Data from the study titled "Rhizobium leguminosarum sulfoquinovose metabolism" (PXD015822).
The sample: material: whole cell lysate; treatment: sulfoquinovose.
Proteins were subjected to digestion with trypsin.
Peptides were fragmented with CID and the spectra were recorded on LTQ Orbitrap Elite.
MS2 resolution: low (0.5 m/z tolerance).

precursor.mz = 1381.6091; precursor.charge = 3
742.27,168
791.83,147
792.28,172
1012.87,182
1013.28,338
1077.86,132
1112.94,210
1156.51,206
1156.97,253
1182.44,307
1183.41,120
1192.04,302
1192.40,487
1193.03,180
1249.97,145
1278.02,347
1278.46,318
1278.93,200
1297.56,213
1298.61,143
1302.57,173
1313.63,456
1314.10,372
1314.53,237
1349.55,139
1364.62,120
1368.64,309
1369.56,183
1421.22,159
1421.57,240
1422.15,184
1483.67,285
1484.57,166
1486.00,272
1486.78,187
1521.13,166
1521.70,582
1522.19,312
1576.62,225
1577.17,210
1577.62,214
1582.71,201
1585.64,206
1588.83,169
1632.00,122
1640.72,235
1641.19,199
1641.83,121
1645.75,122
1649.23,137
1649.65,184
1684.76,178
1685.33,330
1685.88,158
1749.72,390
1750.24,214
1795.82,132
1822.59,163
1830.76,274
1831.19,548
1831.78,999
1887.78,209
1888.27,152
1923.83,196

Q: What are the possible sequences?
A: LGQAIYEAQQAESGAAGDASAEGGDNVVDADYEEIKDDDR
Conf.: 99%

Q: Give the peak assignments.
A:
- b19, 1831.78
- y35^2+, 1831.19
- y22^2+, 1192.40
- y25^2+, 1313.63
- y34^2+, 1749.72
- y24^2+, 1278.02
- y18^2+, 1013.28
- y11, 1368.64
- y9, 1182.44
- y12, 1483.67
- y29^2+, 1486.00
- y21^2+, 1156.97
- y28^2+, 1421.57
- y10, 1297.56
- y20^2+, 1112.94
- y36^2+, 1887.78
- y31^2+, 1585.64
- y13, 1582.71
- y32^2+, 1649.65
- y11 isotope, 1369.56
- y33^2+, 1684.76
- b12, 1302.57
- b16, 1588.83
- y12^2+ or y20^3+, 742.27
- y12 isotope, 1484.57
- y30^2+, 1521.13
- y13^2+, 791.83
- y23^2+, 1249.97
- y10 isotope, 1298.61
- y26^2+, 1349.55
- y15, 1795.82
- b17, 1645.75
- y9 isotope, 1183.41

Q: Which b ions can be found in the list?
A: b12, b16, b17 and b19.